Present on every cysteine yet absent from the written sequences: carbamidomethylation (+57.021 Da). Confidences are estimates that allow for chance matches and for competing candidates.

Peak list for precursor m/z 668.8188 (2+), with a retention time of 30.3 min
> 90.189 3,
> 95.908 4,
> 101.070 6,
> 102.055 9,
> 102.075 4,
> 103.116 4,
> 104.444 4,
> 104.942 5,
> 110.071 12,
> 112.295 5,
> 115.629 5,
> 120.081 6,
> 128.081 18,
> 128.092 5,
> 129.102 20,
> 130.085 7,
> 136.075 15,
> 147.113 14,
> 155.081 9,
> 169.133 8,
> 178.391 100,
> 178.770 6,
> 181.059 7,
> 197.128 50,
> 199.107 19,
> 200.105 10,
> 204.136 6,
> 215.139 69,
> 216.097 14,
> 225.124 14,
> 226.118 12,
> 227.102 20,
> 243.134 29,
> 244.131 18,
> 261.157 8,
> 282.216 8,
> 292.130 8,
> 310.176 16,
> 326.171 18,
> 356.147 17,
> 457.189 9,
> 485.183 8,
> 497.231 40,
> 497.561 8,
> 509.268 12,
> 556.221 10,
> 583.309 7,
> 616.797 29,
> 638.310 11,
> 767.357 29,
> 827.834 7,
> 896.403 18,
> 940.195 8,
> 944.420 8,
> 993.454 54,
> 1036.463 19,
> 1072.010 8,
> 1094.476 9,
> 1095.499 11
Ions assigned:
147.113: y1
310.176: y2
509.268: y4
638.310: y5
767.357: y6
896.403: y7
993.454: y8
497.231: y8^2
243.134: b2
129.102: y1-H2O
130.085: y1-NH3
225.124: b2-H2O
326.171: b3-H2O
102.055: a1
215.139: a2
356.147: int PEE
556.221: int PEEEA
101.070: imm Q
136.075: imm Y
Candidates:
  ELTPEEEAQYK	firm
Chemical formula: C58H89N13O23
Theoretical neutral mass: 1335.6194 Da
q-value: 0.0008
Protein: Calmodulin-like protein 5 (CALML5, Q9NZT1)
Location: 4-14
Species: Homo sapiens
Measured neutral mass: 1335.623 Da
Residues the ladder does not order: E1-L2, A8-Q9

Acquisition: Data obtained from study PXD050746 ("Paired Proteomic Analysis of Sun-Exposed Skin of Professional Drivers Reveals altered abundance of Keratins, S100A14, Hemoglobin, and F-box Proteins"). Species: Homo sapiens. Sample details: material: facial skin (microdermabrasion sample). Digestion: trypsin. Note that the data were acquired on Orbitrap Fusion Lumos with HCD fragmentation.